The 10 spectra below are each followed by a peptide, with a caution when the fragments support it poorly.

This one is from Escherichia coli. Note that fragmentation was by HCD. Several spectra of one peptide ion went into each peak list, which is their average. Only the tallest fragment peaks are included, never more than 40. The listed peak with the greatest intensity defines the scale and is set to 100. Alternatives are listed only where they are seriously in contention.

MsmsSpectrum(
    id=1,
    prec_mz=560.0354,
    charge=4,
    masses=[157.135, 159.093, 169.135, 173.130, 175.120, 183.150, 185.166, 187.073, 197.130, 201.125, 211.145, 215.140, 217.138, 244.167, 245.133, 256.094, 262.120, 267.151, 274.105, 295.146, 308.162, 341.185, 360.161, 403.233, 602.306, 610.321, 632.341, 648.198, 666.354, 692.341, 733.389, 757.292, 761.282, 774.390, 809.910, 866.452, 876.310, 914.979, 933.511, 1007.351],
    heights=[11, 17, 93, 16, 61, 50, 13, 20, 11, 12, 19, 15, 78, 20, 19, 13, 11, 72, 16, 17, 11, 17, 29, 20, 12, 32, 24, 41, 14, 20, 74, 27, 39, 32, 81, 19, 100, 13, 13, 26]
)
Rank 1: FFNPIASEKEEGTRLDLDR
Confidence: firm
Fragment ions:
  175.120 y1
  267.151 a2
  295.146 b2
  403.233 y3
  602.306 y10^2
  610.321 y16^3
  666.354 y11^2
  774.390 y13^2
  809.910 y14^2
  866.452 y15^2
  914.979 y16^2

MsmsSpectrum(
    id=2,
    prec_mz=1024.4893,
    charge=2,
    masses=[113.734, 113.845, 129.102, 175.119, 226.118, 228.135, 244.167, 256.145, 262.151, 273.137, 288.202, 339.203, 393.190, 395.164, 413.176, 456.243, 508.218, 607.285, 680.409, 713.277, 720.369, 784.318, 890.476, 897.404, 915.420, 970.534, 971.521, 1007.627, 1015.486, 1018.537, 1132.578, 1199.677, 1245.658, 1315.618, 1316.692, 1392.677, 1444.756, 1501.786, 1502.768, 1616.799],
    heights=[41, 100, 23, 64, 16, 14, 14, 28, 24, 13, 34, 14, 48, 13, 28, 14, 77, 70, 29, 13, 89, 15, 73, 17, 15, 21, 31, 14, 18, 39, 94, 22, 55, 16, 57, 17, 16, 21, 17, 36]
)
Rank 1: GGGTGTN[Deamidated]GQ[Deamidated]ALNQGIIVDMSR
Confidence: fair
Could also be: GGGTGTN[Deamidated]GQALN[Deamidated]QGIIVDMSR [speculative]
Too few site-determining ions to place the modification firmly.
Fragment ions (best match):
  175.119 y1
  228.135 LN internal
  262.151 y2
  393.190 y3
  413.176 b6-H2O
  508.218 y4
  607.285 y5
  720.369 y6
  890.476 y8
  1015.486 precursor-H2O^2
  1018.537 y9
  1132.578 y10
  1245.658 y11
  1316.692 y12
  1502.768 y14

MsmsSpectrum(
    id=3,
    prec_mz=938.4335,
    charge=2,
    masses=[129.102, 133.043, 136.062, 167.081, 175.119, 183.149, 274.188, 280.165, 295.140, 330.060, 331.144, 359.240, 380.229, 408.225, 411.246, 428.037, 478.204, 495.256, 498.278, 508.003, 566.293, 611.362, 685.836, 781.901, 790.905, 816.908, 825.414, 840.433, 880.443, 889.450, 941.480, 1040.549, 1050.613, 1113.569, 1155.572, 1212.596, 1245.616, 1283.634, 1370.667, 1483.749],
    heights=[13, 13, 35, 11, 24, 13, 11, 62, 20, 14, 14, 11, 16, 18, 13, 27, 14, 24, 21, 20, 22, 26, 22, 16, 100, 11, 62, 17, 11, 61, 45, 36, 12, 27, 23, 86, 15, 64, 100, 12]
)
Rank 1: GAS[Phospho]PLSAGDVTNDLSHVR
Confidence: firm
Fragment ions:
  175.119 y1
  274.188 y2
  295.140 b4-H3PO4
  408.225 b5-H3PO4
  411.246 y3
  495.256 b6-H3PO4
  498.278 y4
  566.293 b7-H3PO4
  611.362 y5
  685.836 y13^2
  781.901 y15-H2O^2
  790.905 y15^2
  825.414 y16-H3PO4^2
  840.433 y7
  889.450 precursor-H3PO4^2
  941.480 y8
  1040.549 y9
  1155.572 y10
  1212.596 y11
  1283.634 y12
  1370.667 y13
  1483.749 y14

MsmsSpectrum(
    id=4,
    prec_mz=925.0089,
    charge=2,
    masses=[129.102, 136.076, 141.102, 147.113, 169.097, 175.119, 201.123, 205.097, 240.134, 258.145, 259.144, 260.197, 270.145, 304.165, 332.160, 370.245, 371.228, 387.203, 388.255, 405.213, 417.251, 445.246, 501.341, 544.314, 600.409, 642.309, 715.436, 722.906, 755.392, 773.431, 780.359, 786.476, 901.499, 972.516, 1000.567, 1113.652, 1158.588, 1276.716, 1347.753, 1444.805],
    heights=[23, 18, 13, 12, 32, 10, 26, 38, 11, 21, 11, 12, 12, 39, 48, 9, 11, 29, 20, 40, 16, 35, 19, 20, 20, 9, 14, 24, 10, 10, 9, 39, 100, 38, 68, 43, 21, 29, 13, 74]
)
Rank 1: FGVTPAYLVN[Deamidated]ADVIQIK
Confidence: firm
Fragment ions:
  129.102 y1-H2O
  136.076 imm Y
  141.102 PA-CO internal
  147.113 y1
  169.097 PA internal
  201.123 VT internal
  205.097 b2
  240.134 GVT-H2O internal
  258.145 GVT internal
  260.197 y2
  270.145 TPA internal
  304.165 b3
  332.160 PAY internal
  370.245 y3-H2O
  371.228 y3-NH3
  387.203 b4-H2O
  388.255 y3
  405.213 b4
  445.246 PAYL internal
  501.341 y4
  544.314 PAYLV internal
  600.409 y5
  715.436 y6
  722.906 y13^2
  773.431 y14^2
  786.476 y7
  901.499 y8
  1000.567 y9
  1113.652 y10
  1276.716 y11
  1347.753 y12
  1444.805 y13

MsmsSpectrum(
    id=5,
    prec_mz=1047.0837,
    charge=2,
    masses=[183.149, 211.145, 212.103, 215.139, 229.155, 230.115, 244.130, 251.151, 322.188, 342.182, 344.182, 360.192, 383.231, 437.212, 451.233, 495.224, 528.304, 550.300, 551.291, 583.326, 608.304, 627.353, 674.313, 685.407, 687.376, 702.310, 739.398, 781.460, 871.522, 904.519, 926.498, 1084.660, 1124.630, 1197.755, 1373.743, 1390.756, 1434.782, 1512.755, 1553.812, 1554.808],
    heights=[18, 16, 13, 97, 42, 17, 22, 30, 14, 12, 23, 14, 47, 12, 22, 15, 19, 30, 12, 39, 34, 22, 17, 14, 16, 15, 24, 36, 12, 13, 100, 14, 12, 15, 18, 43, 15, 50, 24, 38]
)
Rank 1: GDIPEAEAILASIKPAGVVSR
Confidence: tentative
Fragment ions:
  344.182 y3-NH3
  685.407 y7
  904.519 y18^2
  1084.660 y11
  1197.755 y12
  1390.756 b14-H2O

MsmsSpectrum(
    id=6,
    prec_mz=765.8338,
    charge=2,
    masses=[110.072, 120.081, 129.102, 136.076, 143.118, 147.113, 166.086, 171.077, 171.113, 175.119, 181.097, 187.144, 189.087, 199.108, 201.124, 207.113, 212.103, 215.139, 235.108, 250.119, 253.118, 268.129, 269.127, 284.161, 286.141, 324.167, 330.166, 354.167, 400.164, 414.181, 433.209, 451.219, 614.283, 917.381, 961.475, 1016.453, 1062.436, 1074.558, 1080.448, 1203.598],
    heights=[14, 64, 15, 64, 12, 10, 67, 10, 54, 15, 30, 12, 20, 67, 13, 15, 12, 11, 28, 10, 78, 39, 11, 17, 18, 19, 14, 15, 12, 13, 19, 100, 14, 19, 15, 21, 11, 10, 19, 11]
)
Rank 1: GGPGMQEM[Oxidation]LYPTSF
Confidence: good
Fragment ions:
  120.081 imm F
  136.076 imm Y
  166.086 y1
  171.077 TS-H2O internal
  171.113 PT-CO internal
  181.097 PT-H2O internal
  189.087 TS internal
  199.108 PT internal
  212.103 b3
  235.108 y2-H2O
  253.118 y2
  268.129 PTS-H2O internal
  269.127 b4
  286.141 PTS internal
  354.167 y3
  400.164 b5
  414.181 PGMQ internal
  433.209 y4-H2O
  451.219 y4
  614.283 y5
  917.381 b9
  1016.453 b10-CH4SO
  1062.436 b10-H2O
  1080.448 b10

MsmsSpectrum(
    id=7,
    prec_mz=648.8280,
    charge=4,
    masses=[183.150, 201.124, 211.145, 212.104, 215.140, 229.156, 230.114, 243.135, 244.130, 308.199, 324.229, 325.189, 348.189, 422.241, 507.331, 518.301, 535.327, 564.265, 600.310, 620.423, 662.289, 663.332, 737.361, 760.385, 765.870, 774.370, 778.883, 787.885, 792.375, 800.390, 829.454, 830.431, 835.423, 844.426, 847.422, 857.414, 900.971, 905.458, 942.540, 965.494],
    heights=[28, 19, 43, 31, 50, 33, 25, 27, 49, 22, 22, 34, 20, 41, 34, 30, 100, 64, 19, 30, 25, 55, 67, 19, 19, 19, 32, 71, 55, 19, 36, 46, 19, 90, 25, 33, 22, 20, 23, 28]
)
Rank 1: GFRADDIQIRDADTLLEVSENSK
Confidence: good
Fragment ions:
  215.140 TL internal
  230.114 y4-H2O^2
  243.135 LE internal
  348.189 y3
  564.265 y5
  662.289 b6
  663.332 y6
  737.361 b13^2
  774.370 y7-H2O
  778.883 b14-H2O^2
  787.885 b14^2
  792.375 y7
  835.423 b15-H2O^2
  844.426 b15^2
  900.971 b16^2
  905.458 y8
  965.494 b17^2

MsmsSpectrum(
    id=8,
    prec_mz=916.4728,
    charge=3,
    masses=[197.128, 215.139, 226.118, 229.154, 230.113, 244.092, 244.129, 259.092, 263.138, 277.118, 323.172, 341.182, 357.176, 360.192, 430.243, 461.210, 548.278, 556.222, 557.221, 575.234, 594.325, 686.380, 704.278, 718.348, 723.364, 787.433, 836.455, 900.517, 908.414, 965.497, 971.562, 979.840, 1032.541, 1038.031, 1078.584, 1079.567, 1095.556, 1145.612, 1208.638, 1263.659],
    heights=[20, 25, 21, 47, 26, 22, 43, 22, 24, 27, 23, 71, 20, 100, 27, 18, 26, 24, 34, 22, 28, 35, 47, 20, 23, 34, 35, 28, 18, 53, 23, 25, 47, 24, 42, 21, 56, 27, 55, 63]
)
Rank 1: FVAIGHSPNTAIFEGQLELENGYIK
Confidence: good
Fragment ions:
  357.176 LEN internal
  548.278 b11^2
  594.325 y5
  723.364 y6
  836.455 y7
  965.497 y8
  1078.584 y9
  1095.556 b11
  1208.638 b12
  1263.659 y11

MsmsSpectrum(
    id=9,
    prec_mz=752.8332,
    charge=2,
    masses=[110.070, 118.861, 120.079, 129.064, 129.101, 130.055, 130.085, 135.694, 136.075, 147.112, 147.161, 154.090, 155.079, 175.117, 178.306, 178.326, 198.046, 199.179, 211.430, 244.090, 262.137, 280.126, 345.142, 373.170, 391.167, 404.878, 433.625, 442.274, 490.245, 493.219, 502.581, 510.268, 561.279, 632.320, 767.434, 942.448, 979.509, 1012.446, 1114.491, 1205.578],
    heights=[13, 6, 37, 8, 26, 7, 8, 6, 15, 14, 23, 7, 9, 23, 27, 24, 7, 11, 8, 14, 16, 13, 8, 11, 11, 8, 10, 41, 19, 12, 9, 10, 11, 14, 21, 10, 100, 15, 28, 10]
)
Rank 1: FN[Deamidated]QGDYFAAVEDK
Confidence: firm
Fragment ions:
  120.079 imm F
  129.101 y1-H2O
  130.085 y1-NH3
  136.075 imm Y
  147.112 y1
  262.137 y2
  373.170 y3-H2O
  391.167 b3
  490.245 y4
  561.279 y5
  632.320 y6
  942.448 y8
  1114.491 b10

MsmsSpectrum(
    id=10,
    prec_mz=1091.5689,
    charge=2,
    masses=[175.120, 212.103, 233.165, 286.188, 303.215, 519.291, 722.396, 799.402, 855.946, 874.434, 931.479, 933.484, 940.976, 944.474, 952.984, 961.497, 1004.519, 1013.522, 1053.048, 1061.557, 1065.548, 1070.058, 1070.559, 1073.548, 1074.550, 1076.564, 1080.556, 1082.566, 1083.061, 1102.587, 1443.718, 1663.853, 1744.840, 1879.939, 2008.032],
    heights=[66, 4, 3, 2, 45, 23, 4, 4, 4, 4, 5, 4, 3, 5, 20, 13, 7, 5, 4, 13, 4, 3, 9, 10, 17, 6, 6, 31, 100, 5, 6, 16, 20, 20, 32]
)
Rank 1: FLPNLHSHRFWVESEKR
Confidence: firm
Fragment ions:
  175.120 y1
  212.103 PN internal
  233.165 a2
  286.188 y2-NH3
  303.215 y2
  519.291 y4
  722.396 b6
  799.402 y12^2
  855.946 y13^2
  933.484 y7
  952.984 y15-NH3^2
  961.497 y15^2
  1004.519 b16^2
  1080.556 y8
  1082.566 precursor-H2O^2
  1083.061 precursor-NH3^2
  1102.587 b9
  1443.718 y11-NH3
  1663.853 b13
  1879.939 b15
  2008.032 b16